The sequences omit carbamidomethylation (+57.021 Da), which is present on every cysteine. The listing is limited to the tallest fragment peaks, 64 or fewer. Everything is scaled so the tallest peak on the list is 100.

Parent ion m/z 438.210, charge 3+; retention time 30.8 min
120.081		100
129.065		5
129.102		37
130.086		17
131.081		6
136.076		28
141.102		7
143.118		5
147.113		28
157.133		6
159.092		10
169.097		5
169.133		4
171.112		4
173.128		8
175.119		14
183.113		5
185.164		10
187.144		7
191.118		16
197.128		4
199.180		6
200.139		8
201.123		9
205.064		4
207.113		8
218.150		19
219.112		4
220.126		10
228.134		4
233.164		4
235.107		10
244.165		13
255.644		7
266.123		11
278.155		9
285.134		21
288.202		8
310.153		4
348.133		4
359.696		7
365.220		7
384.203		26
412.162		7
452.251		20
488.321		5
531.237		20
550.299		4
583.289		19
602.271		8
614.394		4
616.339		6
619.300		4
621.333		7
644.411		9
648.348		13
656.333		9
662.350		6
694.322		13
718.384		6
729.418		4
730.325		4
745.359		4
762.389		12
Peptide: FHVM[Oxidation]AQMSFAK, confident
Backbone bonds with an ion: 9 of 10
Measured neutral mass: 1311.608 Da
Order not shown by the fragments: F1-H2
Annotated peaks:
mz,ion
120.081,Imm-F
129.102,y1-H2O
130.086,y1-NH3
147.113,y1
183.113,y3++
191.118,int(FA-CO)
200.139,y2-H2O
201.123,y2-NH3
207.113,int(SF-CO)
218.150,y2
219.112,int(FA)
235.107,int(SF)
266.123,b4++
285.134,b2
365.220,y3
384.203,b3
452.251,y4
531.237,b4
583.289,y5
602.271,b5
694.322,y6-NH3
730.325,b6

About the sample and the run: The protease here was trypsin. Setup: Q Exactive HF, HCD.